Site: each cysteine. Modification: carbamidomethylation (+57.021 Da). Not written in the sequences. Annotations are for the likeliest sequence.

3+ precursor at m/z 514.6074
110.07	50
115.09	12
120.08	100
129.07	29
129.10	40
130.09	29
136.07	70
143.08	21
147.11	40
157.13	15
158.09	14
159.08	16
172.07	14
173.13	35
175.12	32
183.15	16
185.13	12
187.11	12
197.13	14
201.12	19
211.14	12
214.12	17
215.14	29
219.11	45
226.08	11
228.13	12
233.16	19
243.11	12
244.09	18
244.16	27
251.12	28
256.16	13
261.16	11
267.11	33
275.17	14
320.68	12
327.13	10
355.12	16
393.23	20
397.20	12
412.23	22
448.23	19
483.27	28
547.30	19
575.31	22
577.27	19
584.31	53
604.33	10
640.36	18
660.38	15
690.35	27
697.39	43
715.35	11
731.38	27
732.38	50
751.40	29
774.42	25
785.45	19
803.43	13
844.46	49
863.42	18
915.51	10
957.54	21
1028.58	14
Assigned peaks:
147.11 y1
275.17 y3
412.23 y4
584.31 y6
697.39 y7
844.46 y8
957.54 y9
1028.58 y10
129.07 b2
243.11 b3
129.10 y1-H2O
130.09 y1-NH3
201.12 y2-NH3
226.08 b3-NH3
355.12 b4-NH3
214.12 int. AAA
256.16 int. AAL
110.07 imm H
120.08 imm F
Top candidate: AGNEAAALFLATHGAK
Estimated confidence: 0.98
Modifications: none; Theoretical neutral mass: 1540.7998 Da; Error: +0.4 ppm; Protein match: Ankyrin repeat and FYVE domain containing 1 (ANKFY1, A0A671U098); Location: 475-490; Taxon: Sparus aurata; Residues whose order the peaks leave open: A1-G2, E4-A6, A11-T12, G14-A15
Likely co-fragmented peptide: QRYEILTPNAIPK (3+, m/z 514.96): y2 244.16, b3 448.23, b4 577.27, b5 690.35, b6 803.43

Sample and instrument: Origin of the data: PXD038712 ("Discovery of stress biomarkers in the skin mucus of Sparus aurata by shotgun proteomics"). The sample was sourced from Sparus aurata. Recorded for this sample: material: skin mucus; treatment: repeated net-handling. Proteins were digested with trypsin. Note that the instrument was Q Exactive.